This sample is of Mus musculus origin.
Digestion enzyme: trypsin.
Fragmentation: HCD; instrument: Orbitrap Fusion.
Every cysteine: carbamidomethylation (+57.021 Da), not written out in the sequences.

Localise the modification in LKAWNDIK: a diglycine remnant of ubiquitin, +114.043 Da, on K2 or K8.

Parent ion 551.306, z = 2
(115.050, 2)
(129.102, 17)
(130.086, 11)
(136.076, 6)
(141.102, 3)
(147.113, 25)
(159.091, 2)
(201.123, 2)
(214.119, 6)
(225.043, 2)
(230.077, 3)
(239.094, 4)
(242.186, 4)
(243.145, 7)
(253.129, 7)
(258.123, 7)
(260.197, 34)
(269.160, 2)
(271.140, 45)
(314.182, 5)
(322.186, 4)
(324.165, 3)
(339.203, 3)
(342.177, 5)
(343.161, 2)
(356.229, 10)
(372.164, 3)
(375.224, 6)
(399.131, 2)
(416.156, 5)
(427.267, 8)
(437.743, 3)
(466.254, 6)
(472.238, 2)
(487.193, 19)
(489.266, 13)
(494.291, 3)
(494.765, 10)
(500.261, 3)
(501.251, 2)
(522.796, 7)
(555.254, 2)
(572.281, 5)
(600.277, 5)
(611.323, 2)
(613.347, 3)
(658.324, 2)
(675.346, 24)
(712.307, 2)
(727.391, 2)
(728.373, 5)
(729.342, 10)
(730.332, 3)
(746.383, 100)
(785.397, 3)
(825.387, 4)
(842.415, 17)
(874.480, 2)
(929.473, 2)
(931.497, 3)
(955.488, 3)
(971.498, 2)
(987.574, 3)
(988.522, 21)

Looking at y1 at 147.113, y2 at 260.197 and y6 at 746.383, the match is with K2, not with K8. LK[GG]AWNDIK, with K2 as the site.

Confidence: 99%
Ions assigned: 129.10 y1-H2O, 130.09 y1-NH3, 147.11 y1, 159.09 imm. W, 230.08 int(ND), 242.19 y2-H2O, 258.12 int(AW), 260.20 y2, 314.18 int(K[GG]A), 339.20 b2-NH3, 343.16 int(NDI), 356.23 b2, 372.16 int(AWN), 375.22 y3, 416.16 int(WND), 427.27 b3, 472.24 y4-NH3, 487.19 int(AWND), 489.27 y4, 494.77 y7 2+, 500.26 int(K[GG]AW), 613.35 b4, 658.32 y5-NH3, 675.35 y5, 727.39 b5, 728.37 y6-H2O, 746.38 y6, 825.39 b6-NH3, 842.42 b6, 971.50 y7-NH3, 988.52 y7